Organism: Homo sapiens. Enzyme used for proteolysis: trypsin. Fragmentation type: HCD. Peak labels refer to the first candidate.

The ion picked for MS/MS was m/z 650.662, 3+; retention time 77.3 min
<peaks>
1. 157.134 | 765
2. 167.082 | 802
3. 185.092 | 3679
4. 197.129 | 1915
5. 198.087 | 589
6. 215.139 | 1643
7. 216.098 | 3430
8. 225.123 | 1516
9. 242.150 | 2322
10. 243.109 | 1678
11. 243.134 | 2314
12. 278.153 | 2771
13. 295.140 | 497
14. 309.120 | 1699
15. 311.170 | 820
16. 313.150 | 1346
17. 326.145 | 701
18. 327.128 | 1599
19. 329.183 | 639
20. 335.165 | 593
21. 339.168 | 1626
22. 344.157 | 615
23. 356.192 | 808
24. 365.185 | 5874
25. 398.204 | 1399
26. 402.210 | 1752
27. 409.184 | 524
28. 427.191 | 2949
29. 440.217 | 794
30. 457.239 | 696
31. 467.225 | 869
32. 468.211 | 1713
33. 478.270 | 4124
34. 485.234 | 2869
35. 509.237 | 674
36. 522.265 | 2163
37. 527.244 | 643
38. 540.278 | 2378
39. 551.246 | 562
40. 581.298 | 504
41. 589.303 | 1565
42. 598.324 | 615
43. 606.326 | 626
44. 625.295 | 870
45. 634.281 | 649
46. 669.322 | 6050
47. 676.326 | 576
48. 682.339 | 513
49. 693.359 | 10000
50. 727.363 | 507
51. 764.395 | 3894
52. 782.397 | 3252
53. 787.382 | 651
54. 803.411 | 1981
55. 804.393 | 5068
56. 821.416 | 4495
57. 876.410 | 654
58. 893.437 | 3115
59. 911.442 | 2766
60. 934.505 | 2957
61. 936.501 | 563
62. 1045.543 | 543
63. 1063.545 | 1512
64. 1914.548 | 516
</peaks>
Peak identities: 278.153 -> y2 +MK | 365.185 -> y3 +S | 478.270 -> y4 +L | 606.326 -> y5 +Q | 693.359 -> y6 +S | 821.416 -> y7 +Q | 934.505 -> y8 +L | 1063.545 -> y9 +E | 589.303 -> y5-NH3 | 803.411 -> y7-H2O | 804.393 -> y7-NH3 | 402.210 -> y7-H2O^2 | 1045.543 -> y9-H2O | 311.170 -> int(LQS-H2O) | 326.145 -> int(QSQ-H2O) | 329.183 -> int(LQS) | 344.157 -> int(QSQ) | 457.239 -> int(LQSQ)
Peptide: [Acetyl]-TMQELEIELQSQLSMK
Estimated confidence: almost certain, 99%
Modified residues: acetylation on the N-terminus
Formula: C82H140N20O30S2
Monoisotopic mass: 1948.9486 Da
Share of listed intensity explained: 39%
Bond coverage: 8 of 15
Organism: Homo sapiens